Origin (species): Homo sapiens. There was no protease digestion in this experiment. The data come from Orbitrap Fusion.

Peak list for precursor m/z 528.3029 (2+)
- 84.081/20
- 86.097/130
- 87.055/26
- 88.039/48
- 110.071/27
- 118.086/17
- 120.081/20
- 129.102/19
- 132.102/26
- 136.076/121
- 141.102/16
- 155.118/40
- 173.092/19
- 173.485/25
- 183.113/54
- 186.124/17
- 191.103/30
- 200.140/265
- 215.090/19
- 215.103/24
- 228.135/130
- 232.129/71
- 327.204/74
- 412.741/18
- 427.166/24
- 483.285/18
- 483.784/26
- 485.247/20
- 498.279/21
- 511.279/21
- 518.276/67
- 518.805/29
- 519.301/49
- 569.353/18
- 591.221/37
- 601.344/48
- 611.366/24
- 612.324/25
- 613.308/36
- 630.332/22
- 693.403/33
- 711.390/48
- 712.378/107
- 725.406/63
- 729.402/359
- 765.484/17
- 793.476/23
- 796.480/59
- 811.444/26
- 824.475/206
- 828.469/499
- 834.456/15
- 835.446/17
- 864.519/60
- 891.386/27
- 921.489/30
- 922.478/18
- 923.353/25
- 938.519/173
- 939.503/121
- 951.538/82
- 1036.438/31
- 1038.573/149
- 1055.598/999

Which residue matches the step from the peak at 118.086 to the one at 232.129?
The observed gap, 114.043, agrees with the residue mass of asparagine (N), 114.043.

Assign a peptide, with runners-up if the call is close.
NLVQRNVNV - confident, 99%

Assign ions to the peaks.
1055.60 = prec, 828.47 = y(7), 729.40 = y(6), 200.14 = a(2), 824.48 = b(7), 938.52 = b(8), 86.10 = imm L/I, 228.14 = b(2), 712.38 = y(6)-NH3, 327.20 = b(3), 232.13 = y(2), 725.41 = b(6), 796.48 = a(7), 519.30 = prec-H2O++, 601.34 = y(5), 921.49 = b(8)-NH3, 87.06 = a(1), 811.44 = y(7)-NH3, 215.10 = y(2)-NH3, 611.37 = b(5), 498.28 = VQRN internal, 412.74 = b(7)++, 118.09 = y(1)